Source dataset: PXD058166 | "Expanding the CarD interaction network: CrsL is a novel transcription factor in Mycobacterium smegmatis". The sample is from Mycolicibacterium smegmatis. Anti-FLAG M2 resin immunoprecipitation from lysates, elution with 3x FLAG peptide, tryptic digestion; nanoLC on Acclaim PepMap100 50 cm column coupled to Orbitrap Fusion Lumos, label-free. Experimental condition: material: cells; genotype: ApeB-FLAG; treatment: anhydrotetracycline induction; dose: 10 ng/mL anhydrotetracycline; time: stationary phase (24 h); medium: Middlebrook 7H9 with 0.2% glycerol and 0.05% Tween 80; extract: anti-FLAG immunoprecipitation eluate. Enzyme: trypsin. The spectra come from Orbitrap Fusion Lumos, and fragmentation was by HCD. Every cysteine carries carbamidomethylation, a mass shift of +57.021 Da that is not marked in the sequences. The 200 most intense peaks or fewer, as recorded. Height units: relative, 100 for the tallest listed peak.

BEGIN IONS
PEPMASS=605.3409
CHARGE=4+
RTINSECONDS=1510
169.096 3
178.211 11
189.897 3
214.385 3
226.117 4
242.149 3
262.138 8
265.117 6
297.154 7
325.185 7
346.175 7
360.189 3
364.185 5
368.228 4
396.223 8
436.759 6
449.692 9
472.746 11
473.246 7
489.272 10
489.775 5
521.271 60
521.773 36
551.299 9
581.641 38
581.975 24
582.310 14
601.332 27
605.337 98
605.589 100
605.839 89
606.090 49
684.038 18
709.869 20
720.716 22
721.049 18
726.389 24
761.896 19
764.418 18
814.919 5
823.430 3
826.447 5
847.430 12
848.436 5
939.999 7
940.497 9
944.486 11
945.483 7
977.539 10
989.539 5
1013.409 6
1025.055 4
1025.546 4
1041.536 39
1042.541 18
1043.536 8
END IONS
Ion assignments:
y7++	436.759
y14++	761.896
y17++	939.999
y18++	989.539
y19++	1025.055
y20+++	726.389
b11-NH3++	601.332
precursor++++	605.337
precursor++++ M+1	605.589
precursor++++ M+2	605.839
precursor++++ M+3	606.090
y17++ M+1	940.497
Plausible peptides:
1) KLQAVVEKGHQGAAEMLRPISR (probable)
Molecular formula: C104H180N34O30S; Calculated monoisotopic mass: 2417.3325 Da; Error: +0.8 ppm; Matched intensity: 45%; Protein match: Acyl-CoA dehydrogenase (fadE23, I7G5N6); Residues: 10-31; Species: Mycolicibacterium smegmatis
Probably co-isolated: APQVYTIPPPKEQM[+15.9949]AK (3+, m/z 605.32): b2 169.096, b3 297.154, b4 396.223, y7 847.430, y8 944.486, y9 1041.536